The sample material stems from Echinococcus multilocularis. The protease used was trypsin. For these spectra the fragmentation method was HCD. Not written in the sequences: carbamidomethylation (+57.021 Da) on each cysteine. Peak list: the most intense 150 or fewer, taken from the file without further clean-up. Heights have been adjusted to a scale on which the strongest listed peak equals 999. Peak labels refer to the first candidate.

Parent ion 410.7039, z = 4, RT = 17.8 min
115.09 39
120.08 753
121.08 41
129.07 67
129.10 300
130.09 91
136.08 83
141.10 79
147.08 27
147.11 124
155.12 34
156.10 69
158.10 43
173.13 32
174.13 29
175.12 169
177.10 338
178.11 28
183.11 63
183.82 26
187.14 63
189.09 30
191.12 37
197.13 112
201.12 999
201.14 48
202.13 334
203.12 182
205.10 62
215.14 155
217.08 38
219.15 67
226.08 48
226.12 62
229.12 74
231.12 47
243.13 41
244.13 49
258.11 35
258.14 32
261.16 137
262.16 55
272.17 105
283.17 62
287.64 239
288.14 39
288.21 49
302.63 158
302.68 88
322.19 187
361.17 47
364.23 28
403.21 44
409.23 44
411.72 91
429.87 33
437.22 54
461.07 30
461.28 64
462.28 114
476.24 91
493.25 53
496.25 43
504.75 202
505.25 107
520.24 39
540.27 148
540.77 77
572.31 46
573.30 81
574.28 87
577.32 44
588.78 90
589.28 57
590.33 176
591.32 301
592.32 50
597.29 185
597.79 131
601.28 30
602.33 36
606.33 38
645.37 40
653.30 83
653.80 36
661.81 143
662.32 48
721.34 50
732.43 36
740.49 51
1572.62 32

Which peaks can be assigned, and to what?
120.08 imm. F | 121.08 imm. F isotope | 175.12 y1 | 177.10 a2 | 178.11 a2 isotope | 205.10 b2 | 258.11 internal-AGE | 272.17 y2 | 283.17 y4++ | 403.21 y6-NH3++ | 476.24 y7++ | 504.75 y8++ | 505.25 y8++ isotope | 540.27 y9++ | 540.77 y9++ isotope | 588.78 y10-NH3++ | 589.28 y10-NH3++ isotope | 597.29 y10++ | 597.79 y10++ isotope | 653.30 y11-NH3++ | 653.80 y11-NH3++ isotope | 661.81 y11++ | 662.32 y11++ isotope

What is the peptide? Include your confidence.
- GFIENAGEQERHPR (almost certain, 99%)